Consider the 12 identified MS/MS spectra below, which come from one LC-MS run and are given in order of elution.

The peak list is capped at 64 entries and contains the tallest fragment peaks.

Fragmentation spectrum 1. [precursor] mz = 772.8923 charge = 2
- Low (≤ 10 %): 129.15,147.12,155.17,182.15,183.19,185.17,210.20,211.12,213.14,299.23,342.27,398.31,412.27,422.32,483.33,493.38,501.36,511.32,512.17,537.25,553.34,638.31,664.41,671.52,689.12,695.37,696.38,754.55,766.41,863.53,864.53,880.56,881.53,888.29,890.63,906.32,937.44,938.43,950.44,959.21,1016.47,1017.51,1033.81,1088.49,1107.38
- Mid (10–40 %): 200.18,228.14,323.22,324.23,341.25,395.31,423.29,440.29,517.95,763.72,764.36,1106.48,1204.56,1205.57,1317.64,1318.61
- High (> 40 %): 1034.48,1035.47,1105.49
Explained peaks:
y1 +K	147.12
y5	537.25
y6 +T	638.31
y7 +G	695.37
y8 +A	766.41
y10 +GN	937.44
y11 +P	1034.48
y11^2	517.95
y12 +A	1105.49
y12^2	553.34
y13 +V	1204.56
y14 +L	1317.64
b2 +QV	228.14
b3 +L	341.25
b4 +V	440.29
b5 +A	511.32
y1-H2O	129.15
y11-H2O	1016.47
y12-NH3	1088.49
b2-H2O	210.20
b3-H2O	323.22
b3-NH3	324.23
b4-H2O	422.32
b4-NH3	423.29
b5-H2O	493.38
a2	200.18
a4	412.27
a5	483.33
precursor-H2O^2	763.72
y7 M+1	696.38
y10 M+1	938.43
y11 M+1	1035.47
y12 M+1	1106.48
y13 M+1	1205.57
Best hit: QVLVAPGNAGTACSEK
Confidence: 90%

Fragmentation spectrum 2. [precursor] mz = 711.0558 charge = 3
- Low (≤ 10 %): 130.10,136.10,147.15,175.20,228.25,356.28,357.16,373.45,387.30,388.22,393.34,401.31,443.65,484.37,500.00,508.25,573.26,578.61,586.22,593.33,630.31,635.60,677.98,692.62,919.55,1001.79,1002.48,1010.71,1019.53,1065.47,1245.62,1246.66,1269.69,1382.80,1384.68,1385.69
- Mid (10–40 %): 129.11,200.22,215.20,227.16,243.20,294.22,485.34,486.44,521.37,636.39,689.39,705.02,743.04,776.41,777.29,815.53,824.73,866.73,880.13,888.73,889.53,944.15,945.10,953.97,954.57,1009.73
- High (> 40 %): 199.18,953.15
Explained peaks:
y1 +K	147.15
y2 +F	294.22
y3 +V	393.34
y4 +K	521.37
y5 +D	636.39
y8^2 +EHI	508.25
y12^2	743.04
y13^2 +Y	824.73
y14^2 +Q	888.73
y15^2 +E	953.15
y16^2 +I	1009.73
b2 +LI	227.16
b3 +E	356.28
b4 +Q	484.37
b10	1245.62
b11 +H	1382.80
b15^2	919.55
y1-H2O	129.11
y13-H2O^2	815.53
y15-H2O^2	944.15
b5-NH3	630.31
b8-H2O^2	485.34
a2	199.18
immonium Y	136.10
Best hit: LIEQYALREEHIDKVFK
Confidence: 99%
Intensity explained: 59%

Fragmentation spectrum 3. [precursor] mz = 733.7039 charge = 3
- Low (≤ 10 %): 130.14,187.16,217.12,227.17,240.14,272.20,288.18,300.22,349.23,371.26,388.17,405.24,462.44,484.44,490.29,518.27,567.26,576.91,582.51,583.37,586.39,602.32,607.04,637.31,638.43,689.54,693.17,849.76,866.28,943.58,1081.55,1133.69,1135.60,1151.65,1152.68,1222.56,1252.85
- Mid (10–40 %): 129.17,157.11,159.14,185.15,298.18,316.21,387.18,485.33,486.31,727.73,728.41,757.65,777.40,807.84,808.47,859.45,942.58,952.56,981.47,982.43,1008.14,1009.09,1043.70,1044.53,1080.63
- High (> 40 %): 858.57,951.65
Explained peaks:
y5	583.37
y10^2	576.91
y12^2 +CE	693.17
y12^3	462.44
y13^2 +E	757.65
y14^2 +T	807.84
y15^2 +T	858.57
y16^2 +W	951.65
y17^2 +I	1008.14
y18^2 +A	1043.70
b2 +IA	185.15
b3 +I	298.18
b4 +W	484.44
y10-NH3	1135.60
y16-H2O^2	942.58
a2 or y1-H2O	157.11
precursor-H2O^3	727.73
immonium W	159.14
Best hit: IAIWTTECENREAVTHIGR
Confidence: 90%

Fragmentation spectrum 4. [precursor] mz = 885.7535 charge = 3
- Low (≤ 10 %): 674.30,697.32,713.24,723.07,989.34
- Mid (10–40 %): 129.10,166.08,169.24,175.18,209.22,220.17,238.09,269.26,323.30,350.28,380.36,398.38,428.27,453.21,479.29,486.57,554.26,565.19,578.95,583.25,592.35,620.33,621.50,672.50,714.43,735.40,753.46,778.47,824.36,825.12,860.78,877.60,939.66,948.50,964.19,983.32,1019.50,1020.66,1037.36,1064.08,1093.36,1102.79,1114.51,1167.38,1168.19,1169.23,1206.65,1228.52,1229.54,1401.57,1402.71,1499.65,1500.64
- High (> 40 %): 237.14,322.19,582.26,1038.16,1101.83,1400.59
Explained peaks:
y1 +R	175.18
y5	620.33
y6 +D	735.40
y9 +YLC	1114.51
y10 +N	1228.52
y11^2 +D	672.50
y12 +G	1400.59
y13 +V	1499.65
y17^2	939.66
y18^2 +V	989.34
y19^2 +P	1037.36
y20^2 +E	1101.83
y21^2 +M	1167.38
b3 +LAH	322.19
b4 +M	453.21
b5 +E	582.26
b7 +PV	778.47
b8 +V	877.60
b9 +A	948.50
b10 +A	1019.50
b11^2 +H	578.95
b14^2 +VGD	714.43
a5	554.26
b5 M+1	583.25
y10 M+1	1229.54
y12 M+1	1401.57
y13 M+1	1500.64
Best hit: LAHMEPVVAAHVGDNYLCDYQGPR
Confidence: 90%

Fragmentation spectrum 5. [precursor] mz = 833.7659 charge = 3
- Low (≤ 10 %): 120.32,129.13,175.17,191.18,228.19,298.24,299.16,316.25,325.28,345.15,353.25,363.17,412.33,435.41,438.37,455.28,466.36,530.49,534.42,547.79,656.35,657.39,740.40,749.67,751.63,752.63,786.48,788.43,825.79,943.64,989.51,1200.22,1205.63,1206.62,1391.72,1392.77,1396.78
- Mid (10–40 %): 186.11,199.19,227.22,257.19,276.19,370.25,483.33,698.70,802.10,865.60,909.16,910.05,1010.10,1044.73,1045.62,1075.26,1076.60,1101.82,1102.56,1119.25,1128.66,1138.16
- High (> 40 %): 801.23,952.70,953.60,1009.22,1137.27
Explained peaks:
y1 +R	175.17
y4 +KAR	530.49
y14^2	801.23
y15^2 +E	865.60
y16^2 +S	909.16
y17^2 +S	952.70
y18^2 +L	1009.22
y19^2 +A	1044.73
y20^2 +N	1101.82
y21^2 +A	1137.27
b2 +II	227.22
b3 +A	298.24
b4 +N	412.33
b5 +A	483.33
y11-H2O^2	656.35
y17-H2O^2	943.64
b5-NH3	466.36
a2	199.19
a5	455.28
Best hit: IIANALSSEPACLAEIEEDKARR
Confidence: 90%

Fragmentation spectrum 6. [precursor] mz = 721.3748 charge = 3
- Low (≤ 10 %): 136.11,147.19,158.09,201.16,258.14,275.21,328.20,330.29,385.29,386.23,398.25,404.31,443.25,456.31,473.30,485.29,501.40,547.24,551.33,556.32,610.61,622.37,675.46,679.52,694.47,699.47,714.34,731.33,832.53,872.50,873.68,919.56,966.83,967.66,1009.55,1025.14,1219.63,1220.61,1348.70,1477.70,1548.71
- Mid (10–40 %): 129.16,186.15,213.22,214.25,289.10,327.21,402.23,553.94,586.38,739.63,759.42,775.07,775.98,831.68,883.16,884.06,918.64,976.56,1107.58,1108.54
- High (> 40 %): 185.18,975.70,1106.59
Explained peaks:
y1 +K	147.19
y2 +Q	275.21
y3 +E	404.31
y4 +F	551.33
y5 +A	622.37
y6 +H	759.42
y7 +I	872.50
y8 +H	1009.55
y9 +P	1106.59
y9^2	553.94
y10 +L	1219.63
y10^2	610.61
y11 +E	1348.70
y12 +E	1477.70
y12^2	739.63
y13 +A	1548.71
y13^2	775.07
y14^2 +L	831.68
y15^2 +C	883.16
y16^2 +A	918.64
y17^2 +N	975.70
y18^2 +V	1025.14
b2 +LV	213.22
b3 +N	327.21
b4 +A	398.25
b5 +C	501.40
y1-H2O	129.16
y2-NH3	258.14
y3-H2O	386.23
a2	185.18
a5	473.30
a6	586.38
y9 M+1	1107.58
y10 M+1	1220.61
Best hit: LVNACLAEELPHIHAFEQK
Confidence: 90%

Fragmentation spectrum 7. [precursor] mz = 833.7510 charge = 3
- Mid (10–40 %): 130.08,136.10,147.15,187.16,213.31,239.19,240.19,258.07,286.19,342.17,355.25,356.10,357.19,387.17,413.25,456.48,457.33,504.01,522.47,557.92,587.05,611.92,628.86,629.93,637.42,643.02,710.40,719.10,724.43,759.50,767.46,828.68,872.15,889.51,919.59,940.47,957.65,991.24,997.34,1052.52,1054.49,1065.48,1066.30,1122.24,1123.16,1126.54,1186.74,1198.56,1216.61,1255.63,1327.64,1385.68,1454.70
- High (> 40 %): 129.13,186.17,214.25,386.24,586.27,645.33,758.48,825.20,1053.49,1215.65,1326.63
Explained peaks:
y1 +K	147.15
y4 +PAA	386.24
y6 +MQ	645.33
y7 +L	758.48
y8 +M	889.51
y9 +Y	1052.52
y10 +Y	1215.65
y12 +GI	1385.68
y19^2	991.24
y21^2 +YV	1122.24
b10^2	522.47
b11^2 +A	557.92
b12^2 +G	586.27
b13^2 +I	643.02
b14^2 +Y	724.43
y10-NH3	1198.56
b2-H2O	239.19
b2-NH3	240.19
y1-H2O or b2^2	129.13
immonium Y	136.10
y4 M+1	387.17
y7 M+1	759.50
y10 M+1	1216.61
Best hit: KQYVGAAHGMAGIYYMLMQPAAK
Confidence: 99%
Intensity explained: 43%

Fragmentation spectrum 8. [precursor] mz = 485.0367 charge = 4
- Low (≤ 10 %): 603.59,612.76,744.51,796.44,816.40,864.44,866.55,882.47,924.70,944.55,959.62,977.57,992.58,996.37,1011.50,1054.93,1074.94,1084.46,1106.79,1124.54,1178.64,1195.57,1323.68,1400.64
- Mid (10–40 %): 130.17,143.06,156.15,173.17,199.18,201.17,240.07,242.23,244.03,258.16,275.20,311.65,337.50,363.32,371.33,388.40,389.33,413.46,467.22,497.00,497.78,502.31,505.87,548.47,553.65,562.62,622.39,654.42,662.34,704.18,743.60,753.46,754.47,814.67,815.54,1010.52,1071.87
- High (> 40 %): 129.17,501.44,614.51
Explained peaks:
y2 +KK	275.20
y3 +L	388.40
y4 +L	501.44
y5 +I	614.51
y6 +E	743.60
y7 +A	814.67
y10 +GSL	1071.87
b6	622.39
b7 +M	753.46
b8 +I	866.55
b10 +GS	1010.52
b10^2	505.87
b11^2 +L	562.62
b13 +AE	1323.68
b13^2	662.34
y1-H2O	129.17
y3-NH3	371.33
b10-H2O	992.58
b10-H2O^2	497.00
b11-H2O^2	553.65
y4 M+1	502.31
y6 M+1	744.51
b7 M+1	754.47
y7 M+1	815.54
b10 M+1	1011.50
Best hit: KDGALHMIGSLAEILLKK
Confidence: 99%
Intensity explained: 59%

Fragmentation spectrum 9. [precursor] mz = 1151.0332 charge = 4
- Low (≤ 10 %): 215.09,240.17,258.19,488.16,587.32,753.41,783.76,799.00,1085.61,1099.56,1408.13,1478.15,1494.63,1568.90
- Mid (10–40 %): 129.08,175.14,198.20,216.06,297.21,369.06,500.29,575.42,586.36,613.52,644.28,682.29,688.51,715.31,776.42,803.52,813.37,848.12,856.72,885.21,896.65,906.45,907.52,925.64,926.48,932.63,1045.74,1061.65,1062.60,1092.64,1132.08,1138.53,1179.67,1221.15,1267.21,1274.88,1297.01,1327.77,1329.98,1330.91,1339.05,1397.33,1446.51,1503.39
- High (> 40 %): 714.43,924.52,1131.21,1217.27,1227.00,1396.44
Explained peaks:
y1 +R	175.14
y5	575.42
y6 +I	688.51
y7 +D	803.52
y8 +E	932.63
y9 +E	1061.65
y19^2	1131.21
y21^2 +GD	1217.27
y22^2 +D	1274.88
y23^2 +Q	1339.05
y24^2 +D	1396.44
y32^3	1227.00
b4	500.29
b5 +L	613.52
b6 +T	714.43
b8 +PL	924.52
b15^2	856.72
b30^3	1138.53
b33^3 +QEE	1267.21
y20-H2O^2	1179.67
a8	896.65
b6 M+1	715.31
b8 M+1	925.64
y9 M+1	1062.60
Best hit: IEEKLTPLPEDNSMNVDQDGDPSDRMEVQEQEEDISSLIR
Confidence: 99%
Intensity explained: 54%

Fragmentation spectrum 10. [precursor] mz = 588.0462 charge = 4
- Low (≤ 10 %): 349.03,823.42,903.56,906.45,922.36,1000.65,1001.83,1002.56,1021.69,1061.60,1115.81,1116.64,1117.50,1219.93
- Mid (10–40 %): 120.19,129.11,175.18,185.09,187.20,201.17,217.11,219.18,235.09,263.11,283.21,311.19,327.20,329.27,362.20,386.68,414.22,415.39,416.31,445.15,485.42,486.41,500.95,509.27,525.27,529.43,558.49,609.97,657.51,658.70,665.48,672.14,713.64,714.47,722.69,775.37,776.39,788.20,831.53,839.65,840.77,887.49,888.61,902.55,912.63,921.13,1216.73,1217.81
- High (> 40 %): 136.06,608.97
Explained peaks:
y1 +R	175.18
y3 +IK	416.31
y4 +I	529.43
y5 +K	657.51
y5^2	329.27
y7 +DD	887.49
y8 +I	1000.65
y8^2	500.95
y9 +D	1115.81
y9^2	558.49
y10 +T	1216.73
y10^2	608.97
y11^2 +I	665.48
y12^2 +N	722.69
y13^2 +M	788.20
y14^2 +C	839.65
y15^2 +Y	921.13
b2 +FD	263.11
b3 +V	362.20
b4 +F	509.27
b6 +YC	775.37
b7 +M	906.45
b8-H2O	1002.56
a2	235.09
immonium F	120.19
immonium Y	136.06
y7 M+1	888.61
y8 M+1	1001.83
y10 M+1	1217.81
Best hit: FDVFYCMNITDIDDKIIKR
Confidence: 90%

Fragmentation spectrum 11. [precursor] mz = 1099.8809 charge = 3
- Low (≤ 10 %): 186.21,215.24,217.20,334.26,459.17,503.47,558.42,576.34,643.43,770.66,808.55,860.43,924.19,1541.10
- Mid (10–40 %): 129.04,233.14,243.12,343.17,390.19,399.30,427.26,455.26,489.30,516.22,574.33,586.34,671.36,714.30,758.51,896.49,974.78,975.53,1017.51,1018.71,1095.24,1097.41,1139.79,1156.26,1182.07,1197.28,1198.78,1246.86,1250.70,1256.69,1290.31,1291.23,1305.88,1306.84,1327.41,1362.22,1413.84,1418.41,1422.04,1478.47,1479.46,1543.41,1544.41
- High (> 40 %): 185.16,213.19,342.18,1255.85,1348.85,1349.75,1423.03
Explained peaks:
y2 +DV	233.14
y3 +T	334.26
y5 +LE	576.34
y18^2	974.78
y23^2	1255.85
y25^2 +SV	1348.85
y26^2 +F	1422.04
y28^2 +EL	1543.41
b2 +VI	213.19
b3 +E	342.18
b4 +L	455.26
b16^2	924.19
b22^3	808.55
b26^2	1418.41
b6-H2O	671.36
a2	185.16
a4	427.26
a5	574.33
Best hit: VIELFSVCTNEDPKDRPSAAHIVEALETDV
Confidence: 90%

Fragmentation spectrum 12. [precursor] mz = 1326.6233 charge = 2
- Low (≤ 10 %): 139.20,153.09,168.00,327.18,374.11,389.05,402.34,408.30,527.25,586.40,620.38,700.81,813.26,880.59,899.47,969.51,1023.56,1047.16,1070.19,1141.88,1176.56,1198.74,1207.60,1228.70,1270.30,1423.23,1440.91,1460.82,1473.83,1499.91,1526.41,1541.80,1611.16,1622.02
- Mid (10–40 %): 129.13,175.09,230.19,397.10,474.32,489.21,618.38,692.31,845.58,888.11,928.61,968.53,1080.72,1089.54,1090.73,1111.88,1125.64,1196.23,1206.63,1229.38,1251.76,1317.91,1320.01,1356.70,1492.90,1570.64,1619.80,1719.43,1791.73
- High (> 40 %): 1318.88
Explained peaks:
y1 +R	175.09
y3 +NL	402.34
y4 +S	489.21
y5 +E	618.38
y9	1080.72
y11 +YI	1356.70
y10-NH3	1176.56
b7-NH3	845.58
precursor-H2O^2	1317.91
Best hit: QITKEDFATFDYILCMDESNLR
Confidence: 90%

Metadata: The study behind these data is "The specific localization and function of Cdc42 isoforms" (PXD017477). The sample was sourced from Homo sapiens. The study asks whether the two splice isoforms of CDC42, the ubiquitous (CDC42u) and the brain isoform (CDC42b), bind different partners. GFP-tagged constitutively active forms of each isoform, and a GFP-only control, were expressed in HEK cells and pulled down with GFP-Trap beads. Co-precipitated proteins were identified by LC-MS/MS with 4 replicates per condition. Conditions of this sample: strain: HEK; material: cell lysate; extract: GFP-Trap immunoprecipitation, on-bead trypsin/LysC digest; time: 2 days after transfection. Proteins were digested with trypsin. Fragmentation: HCD; instrument: Orbitrap Fusion. Fragment m/z values are accurate only to about 0.5.